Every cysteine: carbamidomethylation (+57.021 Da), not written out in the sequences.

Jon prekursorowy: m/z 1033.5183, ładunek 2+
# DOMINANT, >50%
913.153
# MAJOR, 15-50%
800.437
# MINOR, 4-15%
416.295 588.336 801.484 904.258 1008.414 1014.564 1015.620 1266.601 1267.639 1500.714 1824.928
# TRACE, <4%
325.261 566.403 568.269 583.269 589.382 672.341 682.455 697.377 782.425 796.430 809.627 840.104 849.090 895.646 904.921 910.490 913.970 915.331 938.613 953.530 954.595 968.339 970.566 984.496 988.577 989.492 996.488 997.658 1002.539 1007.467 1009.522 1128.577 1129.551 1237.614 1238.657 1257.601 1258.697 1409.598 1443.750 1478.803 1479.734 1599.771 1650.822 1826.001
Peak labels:
- y3 +LRK, 416.295
- y5 +GD, 588.336
- y7 +PD, 800.437
- y10 +VND, 1128.577
- y11 +E, 1257.601
- y13 +GW, 1500.714
- y14 +V, 1599.771
- y16 +PQ, 1824.928
- b11, 1266.601
- y7-H2O, 782.425
Leading candidate: LQPQVGWEVNDPDGDLRK
P(correct): 90%
Runners-up: none close
Modifications: none; Formula: C90H140N26O30; Theoretical neutral mass: 2065.0229 Da; Precursor error: -0.4 ppm; Bonds covered: 8 of 17; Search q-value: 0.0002; Protein: Catalase-peroxidase (katG, P9WIE5); Protein positions: 499-516; Protein's organism: Mycobacterium tuberculosis; Order not fixed by the main ion series: L1-Q2, P3-Q4, G6-W7, V9-D11, P12-D13, G14-D15, L16-K18

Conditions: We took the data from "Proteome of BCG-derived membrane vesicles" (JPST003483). Source species: Mycobacterium tuberculosis variant bovis BCG. Sample conditions: strain: BCG; material: membrane vesicles; extract: SDS-PAGE in-gel tryptic digest. Digestion was done with trypsin. MS/MS acquired on LTQ Orbitrap Velos Pro.